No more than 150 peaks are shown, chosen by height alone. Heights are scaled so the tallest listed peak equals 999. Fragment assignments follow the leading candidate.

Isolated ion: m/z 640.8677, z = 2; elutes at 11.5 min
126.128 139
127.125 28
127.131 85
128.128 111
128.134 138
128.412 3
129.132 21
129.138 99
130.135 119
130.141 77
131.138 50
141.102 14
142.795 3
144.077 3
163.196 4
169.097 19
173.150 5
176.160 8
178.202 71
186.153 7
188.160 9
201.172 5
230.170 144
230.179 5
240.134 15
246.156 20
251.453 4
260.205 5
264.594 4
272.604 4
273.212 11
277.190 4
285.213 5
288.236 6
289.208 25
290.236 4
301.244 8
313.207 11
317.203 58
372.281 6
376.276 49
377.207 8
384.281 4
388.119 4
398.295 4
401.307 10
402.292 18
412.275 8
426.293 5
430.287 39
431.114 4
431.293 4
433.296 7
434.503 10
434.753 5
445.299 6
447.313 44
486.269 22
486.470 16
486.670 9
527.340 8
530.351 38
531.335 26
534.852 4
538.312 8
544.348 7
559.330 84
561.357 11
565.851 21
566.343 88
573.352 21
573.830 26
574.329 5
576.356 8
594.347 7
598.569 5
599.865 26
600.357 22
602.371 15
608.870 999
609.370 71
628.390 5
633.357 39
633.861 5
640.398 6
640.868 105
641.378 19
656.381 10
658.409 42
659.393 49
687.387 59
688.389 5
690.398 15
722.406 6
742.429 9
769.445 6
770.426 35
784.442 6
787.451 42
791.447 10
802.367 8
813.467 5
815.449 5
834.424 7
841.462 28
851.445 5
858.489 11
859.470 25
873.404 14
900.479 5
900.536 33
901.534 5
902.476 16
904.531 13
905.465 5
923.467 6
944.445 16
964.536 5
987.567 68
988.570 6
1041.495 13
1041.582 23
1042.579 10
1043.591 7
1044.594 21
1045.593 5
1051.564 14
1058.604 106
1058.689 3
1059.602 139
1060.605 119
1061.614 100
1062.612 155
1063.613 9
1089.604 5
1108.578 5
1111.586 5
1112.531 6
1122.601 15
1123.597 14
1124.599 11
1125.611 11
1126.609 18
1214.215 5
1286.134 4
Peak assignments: tag reporter 126.13 | tag reporter 127.13 | tag reporter 127.13 | tag reporter 128.13 | tag reporter 128.13 | tag reporter 129.13 | tag reporter 129.14 | tag reporter 130.14 | tag reporter 130.14 | tag reporter 131.14 | cleaved tag 230.17 | a1 289.21 | b1 317.20 | y1 376.28 | a2 402.29 | b2-H2O 412.28 | b2 430.29 | b2 isotope 431.29 | y2 447.31 | y3-CH4SO 530.35 | a3 531.34 | b3 559.33 | y3 594.35 | precursor-CH4SO^2 608.87 | precursor-CH4SO^2 isotope 609.37 | precursor^2 640.87 | y4-CH4SO 658.41 | a4 659.39 | b4 687.39 | b4 isotope 688.39 | y4 722.41 | b5-CH4SO 770.43 | y5-CH4SO 787.45 | b5 834.42 | b6-CH4SO 841.46 | y5 851.45 | y6-CH4SO 900.54 | y6-CH4SO isotope 901.53 | b6 905.47 | y6 964.54
Likeliest peptide: [TMT6plex]-SLEQM[Oxidation]AK[TMT6plex] (85%)
PTMs: a TMT 6/10/11-plex tag on the N-terminus, oxidation on M5 and a TMT 6/10/11-plex tag on K7
Elemental formula: C49[13C]8H99N11[15N]2O17S
Theoretical neutral mass: 1279.7212 Da
Precursor mass error: -0.3 ppm
Cleavages seen: 6 of 6
Protein match: Trifunctional enzyme subunit beta, mitochondrial (Hadhb, Q99JY0)
Species: Mus musculus

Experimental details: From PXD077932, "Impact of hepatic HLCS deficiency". The analysed material came from Mus musculus. Sample conditions: run type: fraction series; material: liver; genotype: Hlcs floxed; time: 24 h fasted; tmt mix: eGFP-injected control and iCre-injected Hlcs liver knockout; fraction: 1. Peptides were generated by digestion with trypsin. Tandem mass spectra were obtained on Orbitrap Fusion Lumos by means of HCD fragmentation.